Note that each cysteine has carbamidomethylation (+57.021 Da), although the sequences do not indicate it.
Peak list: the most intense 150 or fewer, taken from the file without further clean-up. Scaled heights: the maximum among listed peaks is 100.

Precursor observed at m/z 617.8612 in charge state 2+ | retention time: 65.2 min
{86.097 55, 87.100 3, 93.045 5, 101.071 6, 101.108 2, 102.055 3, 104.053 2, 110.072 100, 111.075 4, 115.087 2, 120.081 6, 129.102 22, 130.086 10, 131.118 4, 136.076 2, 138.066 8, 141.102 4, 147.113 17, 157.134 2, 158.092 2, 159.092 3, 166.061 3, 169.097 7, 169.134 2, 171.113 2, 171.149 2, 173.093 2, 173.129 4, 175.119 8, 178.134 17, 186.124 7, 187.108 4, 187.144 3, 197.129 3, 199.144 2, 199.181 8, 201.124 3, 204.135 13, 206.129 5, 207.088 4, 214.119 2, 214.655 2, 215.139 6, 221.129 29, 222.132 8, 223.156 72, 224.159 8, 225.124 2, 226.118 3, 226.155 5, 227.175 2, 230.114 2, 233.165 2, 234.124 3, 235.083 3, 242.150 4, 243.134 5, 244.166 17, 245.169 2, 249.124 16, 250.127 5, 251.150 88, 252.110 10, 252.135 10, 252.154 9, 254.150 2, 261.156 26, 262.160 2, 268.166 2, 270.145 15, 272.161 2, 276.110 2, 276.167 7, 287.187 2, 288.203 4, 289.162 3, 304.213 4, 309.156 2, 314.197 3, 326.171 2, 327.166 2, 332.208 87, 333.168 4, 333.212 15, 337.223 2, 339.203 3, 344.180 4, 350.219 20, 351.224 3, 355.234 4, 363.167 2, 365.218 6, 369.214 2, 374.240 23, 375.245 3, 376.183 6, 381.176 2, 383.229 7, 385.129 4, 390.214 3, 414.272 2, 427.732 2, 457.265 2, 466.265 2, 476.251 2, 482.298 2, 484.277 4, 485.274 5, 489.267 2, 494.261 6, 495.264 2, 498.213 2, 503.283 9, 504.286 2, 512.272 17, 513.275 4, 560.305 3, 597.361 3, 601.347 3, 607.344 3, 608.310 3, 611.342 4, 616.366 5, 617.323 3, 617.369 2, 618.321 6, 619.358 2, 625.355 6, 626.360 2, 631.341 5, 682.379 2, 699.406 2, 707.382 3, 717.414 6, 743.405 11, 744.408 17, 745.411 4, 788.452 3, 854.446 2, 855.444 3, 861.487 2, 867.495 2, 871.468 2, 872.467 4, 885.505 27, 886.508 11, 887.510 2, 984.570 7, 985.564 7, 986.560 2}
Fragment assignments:
86.097 L/I immonium
87.100 L/I immonium isotope
101.108 K immonium
102.055 E immonium
110.072 H immonium
111.075 H immonium isotope
129.102 y1-H2O
130.086 y1-NH3
141.102 internal PA-CO
147.113 y1
169.097 internal PA
169.134 internal VP-CO
171.113 internal LG
173.093 internal AT
186.124 y2-H2O
187.108 y2-NH3
187.144 internal TL-CO
197.129 internal VP
204.135 y2
215.139 internal TL
223.156 a2
224.159 a2 isotope
225.124 internal LE-H2O
243.134 internal LE
251.150 b2
252.135 internal PAT-H2O
252.154 b2 isotope
261.156 y3
262.160 y3 isotope
268.166 internal VPA
270.145 internal PAT
326.171 internal TLE-H2O
332.208 b3-H2O
333.212 b3-H2O isotope
344.180 internal TLE
350.219 b3
351.224 b3 isotope
369.214 internal VPAT
374.240 y4
375.245 y4 isotope
383.229 internal PATL
457.265 internal TLEL
484.277 y10-NH3²⁺
485.274 y5-H2O
503.283 y5
504.286 y5 isotope
512.272 internal PATLE
513.275 internal PATLE isotope
601.347 b6-H2O
625.355 internal PATLEL
626.360 internal PATLEL isotope
699.406 y7-H2O
717.414 y7
788.452 y8
861.487 b8
867.495 y9-H2O
885.505 y9
886.508 y9 isotope
887.510 y9 2nd isotope
984.570 y10
Candidate: HLVPATLELGGK
P(correct): 99%
Modified residues: none | Molecular formula: C56H95N15O16 | Calculated monoisotopic mass: 1233.7081 Da | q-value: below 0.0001 | Protein: Putative aldehyde dehydrogenase AldA (aldA, Q99X54) | Observed mass: 1233.708 Da | Order not fixed by the main ion series: H1-L2, T6-L7

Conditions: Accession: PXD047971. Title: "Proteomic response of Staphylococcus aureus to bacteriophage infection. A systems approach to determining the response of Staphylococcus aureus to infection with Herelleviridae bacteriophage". Sample organism: Staphylococcus aureus. Sample conditions: strain: SA191REV (sequence type 239); material: cells; medium: LB. Peptides were generated by digestion with trypsin. The experiment used Q Exactive HF as its mass spectrometer.